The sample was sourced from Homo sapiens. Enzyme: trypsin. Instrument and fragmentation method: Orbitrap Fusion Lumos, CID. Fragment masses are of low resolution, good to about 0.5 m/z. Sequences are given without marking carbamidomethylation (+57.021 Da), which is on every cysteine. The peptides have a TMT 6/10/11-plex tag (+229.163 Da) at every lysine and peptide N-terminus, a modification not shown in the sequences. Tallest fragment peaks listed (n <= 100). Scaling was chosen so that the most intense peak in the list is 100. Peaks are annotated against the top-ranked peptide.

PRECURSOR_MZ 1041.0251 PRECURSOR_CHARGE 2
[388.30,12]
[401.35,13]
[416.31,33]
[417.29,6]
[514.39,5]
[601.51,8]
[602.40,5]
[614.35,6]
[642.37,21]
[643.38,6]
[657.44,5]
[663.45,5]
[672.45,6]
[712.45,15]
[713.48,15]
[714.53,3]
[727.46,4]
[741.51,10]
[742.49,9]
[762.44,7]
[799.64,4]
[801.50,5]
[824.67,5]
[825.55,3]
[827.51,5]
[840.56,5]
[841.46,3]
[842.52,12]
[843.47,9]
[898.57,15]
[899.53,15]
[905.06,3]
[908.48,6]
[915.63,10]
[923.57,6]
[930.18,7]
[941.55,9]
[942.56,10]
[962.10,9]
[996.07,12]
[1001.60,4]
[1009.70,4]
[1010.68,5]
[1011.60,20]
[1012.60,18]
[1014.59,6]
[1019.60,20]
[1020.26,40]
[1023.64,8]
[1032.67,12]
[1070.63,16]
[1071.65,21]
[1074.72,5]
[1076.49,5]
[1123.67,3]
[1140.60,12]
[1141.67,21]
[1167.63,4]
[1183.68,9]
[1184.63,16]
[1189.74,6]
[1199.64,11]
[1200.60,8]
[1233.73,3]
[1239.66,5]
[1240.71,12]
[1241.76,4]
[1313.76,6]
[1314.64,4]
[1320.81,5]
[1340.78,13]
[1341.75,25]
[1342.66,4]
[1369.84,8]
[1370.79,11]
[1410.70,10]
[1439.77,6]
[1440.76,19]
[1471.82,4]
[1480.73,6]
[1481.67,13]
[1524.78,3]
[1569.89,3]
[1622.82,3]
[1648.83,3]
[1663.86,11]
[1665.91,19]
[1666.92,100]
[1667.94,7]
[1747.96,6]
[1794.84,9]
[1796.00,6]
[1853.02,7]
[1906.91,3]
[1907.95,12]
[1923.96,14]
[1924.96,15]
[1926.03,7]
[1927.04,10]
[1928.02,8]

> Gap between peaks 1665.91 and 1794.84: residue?
The residue matching the gap of 128.93 is glutamate (E), residue mass 129.04.

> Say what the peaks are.
a2+ = 388.30, b2+ = 416.31, b2+ isotope = 417.29, a4+ = 614.35, b4+ = 642.37, b4+ isotope = 643.38, y5+ = 712.45, a5+ = 713.48, b5+ = 741.51, y6+ = 841.46, b6+ = 842.52, y7+ = 898.57, b7-H2O+ = 923.57, b7+ = 941.55, y8+ = 1011.60, b8+ = 1070.63, y9-NH3+ = 1123.67, y9+ = 1140.60, b9+ = 1183.68, y10+ = 1239.66, b10+ = 1240.71, b10+ isotope = 1241.76, y11+ = 1340.78, a11+ = 1341.75, b11+ = 1369.84, y12+ = 1439.77, y14-NH3+ = 1648.83, y14+ = 1665.91, y15+ = 1794.84, y15+ isotope = 1796.00, b15+ = 1906.91

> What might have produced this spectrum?
GEPEVTVEIGETYLCR - high, 99%

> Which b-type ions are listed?
b2, b4, b5, b6, b7, b8, b9, b10, b11 and b15.

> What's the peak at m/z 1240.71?
The peak at m/z 1240.71 comes from b10+, that is, the first 10 residues (GEPEVTVEIG), charge 1+.

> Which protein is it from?
Histone acetyltransferase KAT8 (KAT8, Q9H7Z6), residues 49 to 64.